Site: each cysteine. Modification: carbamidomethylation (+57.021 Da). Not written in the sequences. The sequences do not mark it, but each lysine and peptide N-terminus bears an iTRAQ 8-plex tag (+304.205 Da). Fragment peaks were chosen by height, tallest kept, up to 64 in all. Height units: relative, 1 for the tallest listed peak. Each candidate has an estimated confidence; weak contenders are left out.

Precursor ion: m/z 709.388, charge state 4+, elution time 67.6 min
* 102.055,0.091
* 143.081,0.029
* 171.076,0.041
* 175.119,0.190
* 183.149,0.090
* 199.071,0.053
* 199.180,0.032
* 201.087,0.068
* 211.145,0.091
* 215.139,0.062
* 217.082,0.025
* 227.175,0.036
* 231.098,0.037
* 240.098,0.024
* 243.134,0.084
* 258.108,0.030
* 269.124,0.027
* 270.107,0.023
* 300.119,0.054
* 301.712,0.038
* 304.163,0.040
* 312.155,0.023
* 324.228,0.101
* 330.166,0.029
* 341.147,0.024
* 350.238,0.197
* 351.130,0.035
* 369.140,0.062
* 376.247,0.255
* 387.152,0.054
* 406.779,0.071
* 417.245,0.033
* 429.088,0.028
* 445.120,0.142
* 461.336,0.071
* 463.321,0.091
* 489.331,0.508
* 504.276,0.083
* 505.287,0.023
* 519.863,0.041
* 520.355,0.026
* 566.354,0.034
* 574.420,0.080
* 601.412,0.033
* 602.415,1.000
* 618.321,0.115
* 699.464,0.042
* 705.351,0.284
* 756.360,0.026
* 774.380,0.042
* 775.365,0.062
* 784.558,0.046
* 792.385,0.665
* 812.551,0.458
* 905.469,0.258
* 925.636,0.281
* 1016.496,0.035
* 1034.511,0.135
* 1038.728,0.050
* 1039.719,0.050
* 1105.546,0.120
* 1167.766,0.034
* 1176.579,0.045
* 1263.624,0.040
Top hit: ALLPLLLESSTESAAEISSNSLER
Certainty: 0.99
Mods: only the fixed ones | Monoisotopic mass: 2833.5227 Da
Annotation: 602.415: b3, 792.385: y7, 489.331: b2, 812.551: b5, 705.351: y6, 925.636: b6, 905.469: y8, 376.247: b1, 175.119: y1, 1034.511: y9, 1105.546: y10, 618.321: y5, 324.228: internal LLP, 102.055: Imm-E, 211.145: internal LP, 183.149: internal LP-CO, 243.134: internal LE, 504.276: y4, 574.420: a3, 461.336: a2, 201.087: internal AE, 775.365: y7-NH3, 215.139: internal LE-CO, 199.071: internal ES-H2O, 1039.719: b7 iso1, 1038.728: b7, 784.558: a5, 1176.579: y11, 774.380: y7-H2O, 699.464: b4, 304.163: y2, 1263.624: y12, 231.098: internal TE, 227.175: internal LL, 1016.496: y9-H2O, 566.354: internal PLLLE, 1167.766: b8, 417.245: y3, 199.180: internal LL-CO, 330.166: internal LES, 143.081: internal AA, 217.082: internal ES, 312.155: internal LES-H2O, 505.287: y4 iso1

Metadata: Organism of origin: Rattus rattus. Conditions of this sample: material: INS-1E insulinoma cells; strain: INS-1E. The digesting enzyme was trypsin. MS/MS on LTQ Orbitrap Velos, fragmentation by HCD.